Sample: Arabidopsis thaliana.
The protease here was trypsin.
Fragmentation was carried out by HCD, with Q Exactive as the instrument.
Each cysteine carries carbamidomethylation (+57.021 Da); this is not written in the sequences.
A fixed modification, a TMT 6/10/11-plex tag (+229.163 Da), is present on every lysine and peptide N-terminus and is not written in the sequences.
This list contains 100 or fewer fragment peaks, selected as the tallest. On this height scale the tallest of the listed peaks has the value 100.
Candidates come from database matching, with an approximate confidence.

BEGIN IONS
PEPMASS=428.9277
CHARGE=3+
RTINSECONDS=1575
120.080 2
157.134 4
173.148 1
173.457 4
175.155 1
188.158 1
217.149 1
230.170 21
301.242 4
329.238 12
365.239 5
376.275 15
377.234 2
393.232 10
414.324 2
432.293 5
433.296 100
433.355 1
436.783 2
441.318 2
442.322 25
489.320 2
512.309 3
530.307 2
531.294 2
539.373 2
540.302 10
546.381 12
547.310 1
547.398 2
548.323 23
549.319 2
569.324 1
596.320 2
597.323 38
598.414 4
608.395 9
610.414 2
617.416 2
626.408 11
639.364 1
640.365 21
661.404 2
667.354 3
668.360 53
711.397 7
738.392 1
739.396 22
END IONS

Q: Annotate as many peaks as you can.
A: 433.296 y_2, 668.360 b_4, 597.323 b_3, 739.396 b_5, 640.365 a_4, 230.170 tag ion, 376.275 y_1, 546.381 y_3, 393.232 b_1, 540.302 b_2, 711.397 a_5, 365.239 a_1, 512.309 a_2, 617.416 y_4, 120.080 imm(F), 569.324 a_3, 217.149 y_2²⁺

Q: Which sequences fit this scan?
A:
- YFGAAIGK (prob. 0.99)

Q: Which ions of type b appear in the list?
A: b1, b2, b3, b4 and b5.

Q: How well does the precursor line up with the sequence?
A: The error is -2.4 ppm relative to the theoretical m/z of 428.9287.

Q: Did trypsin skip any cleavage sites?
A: No site was missed.

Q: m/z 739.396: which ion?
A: The signal at m/z 739.396 is annotated b_5: the first 5 residues (YFGAA), charge 1+.